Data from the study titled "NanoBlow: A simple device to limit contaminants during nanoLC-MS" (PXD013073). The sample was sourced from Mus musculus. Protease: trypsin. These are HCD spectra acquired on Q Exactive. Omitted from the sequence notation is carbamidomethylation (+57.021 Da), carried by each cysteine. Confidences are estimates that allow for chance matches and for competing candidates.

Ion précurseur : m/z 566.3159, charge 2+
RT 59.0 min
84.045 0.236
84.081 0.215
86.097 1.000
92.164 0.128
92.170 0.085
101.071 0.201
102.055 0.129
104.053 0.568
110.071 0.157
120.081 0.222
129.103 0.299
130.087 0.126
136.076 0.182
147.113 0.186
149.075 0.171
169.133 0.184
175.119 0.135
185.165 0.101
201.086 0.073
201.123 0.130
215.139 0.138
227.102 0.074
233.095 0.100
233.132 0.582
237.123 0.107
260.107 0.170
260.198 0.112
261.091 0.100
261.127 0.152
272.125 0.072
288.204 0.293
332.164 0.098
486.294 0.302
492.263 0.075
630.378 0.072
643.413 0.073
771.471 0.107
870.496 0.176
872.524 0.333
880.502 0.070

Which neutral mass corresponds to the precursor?
1130.617 Da; that is (m/z − 1.00728) times 2.

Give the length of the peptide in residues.
Length: 9 residues.

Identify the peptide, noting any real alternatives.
{"MQTQLLELR": "99%"}

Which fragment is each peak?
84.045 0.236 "imm(E-H2O)"
84.081 0.215 "?"
86.097 1.000 "imm(L/I)"
92.164 0.128 "?"
92.170 0.085 "?"
101.071 0.201 "imm(Q)"
102.055 0.129 "imm(E)"
104.053 0.568 "imm(M)"
110.071 0.157 "?"
120.081 0.222 "?"
129.103 0.299 "?"
130.087 0.126 "?"
136.076 0.182 "?"
147.113 0.186 "?"
149.075 0.171 "?"
169.133 0.184 "?"
175.119 0.135 "y1"
185.165 0.101 "?"
201.086 0.073 "?"
201.123 0.130 "?"
215.139 0.138 "?"
227.102 0.074 "?"
233.095 0.100 "?"
233.132 0.582 "?"
237.123 0.107 "?"
260.107 0.170 "b2"
260.198 0.112 "?"
261.091 0.100 "?"
261.127 0.152 "?"
272.125 0.072 "?"
288.204 0.293 "y2"
332.164 0.098 "?"
486.294 0.302 "?"
492.263 0.075 "?"
630.378 0.072 "?"
643.413 0.073 "y5"
771.471 0.107 "y6"
870.496 0.176 "?"
872.524 0.333 "y7"
880.502 0.070 "?"

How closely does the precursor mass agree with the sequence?
A theoretical m/z of 566.3132 puts the error at +4.8 ppm.

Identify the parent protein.
GRIP1-associated protein 1 (Gripap1, Q8VD04), residues 13 to 21.

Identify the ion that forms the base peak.
That's imm(L/I) at m/z 86.097, in other words the immonium ion of leucine or isoleucine.